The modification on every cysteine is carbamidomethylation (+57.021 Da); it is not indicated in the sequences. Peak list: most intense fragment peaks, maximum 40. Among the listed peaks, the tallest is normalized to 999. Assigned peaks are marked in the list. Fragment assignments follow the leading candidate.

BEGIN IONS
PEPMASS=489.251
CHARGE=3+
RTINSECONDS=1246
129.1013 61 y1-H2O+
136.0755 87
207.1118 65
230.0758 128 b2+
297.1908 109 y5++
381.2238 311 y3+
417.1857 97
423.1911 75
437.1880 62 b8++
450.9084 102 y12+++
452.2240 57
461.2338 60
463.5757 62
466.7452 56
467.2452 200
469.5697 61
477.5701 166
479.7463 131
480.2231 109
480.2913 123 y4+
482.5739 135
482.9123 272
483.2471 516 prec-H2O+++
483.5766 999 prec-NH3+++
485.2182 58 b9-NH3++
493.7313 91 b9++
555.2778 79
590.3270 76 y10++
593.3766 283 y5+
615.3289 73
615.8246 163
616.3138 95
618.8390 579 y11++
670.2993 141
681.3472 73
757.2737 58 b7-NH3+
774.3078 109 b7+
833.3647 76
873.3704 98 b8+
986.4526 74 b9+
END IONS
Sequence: DNGSRDEVLVPHK
P(correct): 99%
PTMs: none
Backbone bonds with an ion: 7 of 12
Neutral mass: 1464.731 Da

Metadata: Conditions of this sample: run type: standard. Fragment ions were generated by HCD. Source: synthetic peptides.